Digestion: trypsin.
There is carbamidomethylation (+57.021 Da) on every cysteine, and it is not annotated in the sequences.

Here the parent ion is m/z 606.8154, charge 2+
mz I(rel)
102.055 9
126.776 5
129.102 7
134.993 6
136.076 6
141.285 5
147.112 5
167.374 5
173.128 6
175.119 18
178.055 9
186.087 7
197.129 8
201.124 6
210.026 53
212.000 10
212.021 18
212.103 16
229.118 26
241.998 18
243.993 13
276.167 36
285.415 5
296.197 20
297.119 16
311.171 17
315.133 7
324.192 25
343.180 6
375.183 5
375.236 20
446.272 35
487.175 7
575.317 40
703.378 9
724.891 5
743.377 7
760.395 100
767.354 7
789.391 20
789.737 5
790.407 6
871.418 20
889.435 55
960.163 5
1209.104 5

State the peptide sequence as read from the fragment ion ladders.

Precursor m/z 606.8154 at 2+ works out to 1211.616 Da neutral mass.

y-ion ladder, read starting at the C-terminus, from H2O plus a proton (19.018):
y1 175.119: +156.101 = R
y2 276.167: +101.048 = T
y3 375.236: +99.069 = V
y4 446.272: +71.036 = A
y5 575.317: +129.045 = E
y6 703.378: +128.061 = Q
y7 760.395: +57.017 = G
y8 889.435: +129.040 = E
What is left from the last y ion to MH+: 323.19 = an open gap

From a start of one proton (1.007), the b ions read from the N-terminal end:
b(n) 324.192: +323.185 = an open gap
b(n) 767.354: +443.162 = an open gap

Result: {323.185}EGQEAVTR, incomplete where a mass is shown.

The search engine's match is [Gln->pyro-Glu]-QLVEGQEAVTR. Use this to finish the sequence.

323.185 Da is [Gln->pyro-Glu]-QLV, whose residues add up to 323.185.
Total: 1211.615 Da calculated, 1211.616 Da from the precursor.

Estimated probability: 99%
Peak identities:
102.055	E immonium
173.128	internal-VT-28
175.119	y1
186.087	internal-GQ
197.129	a2
201.124	internal-VT
229.118	internal-VE
276.167	y2
296.197	a3
297.119	internal-EGQ-18
315.133	internal-EGQ
324.192	b3
343.180	y6-18(2+)
375.236	y3
446.272	y4
575.317	y5
703.378	y6
743.377	y7-17
760.395	y7
767.354	b7
871.418	y8-18
889.435	y8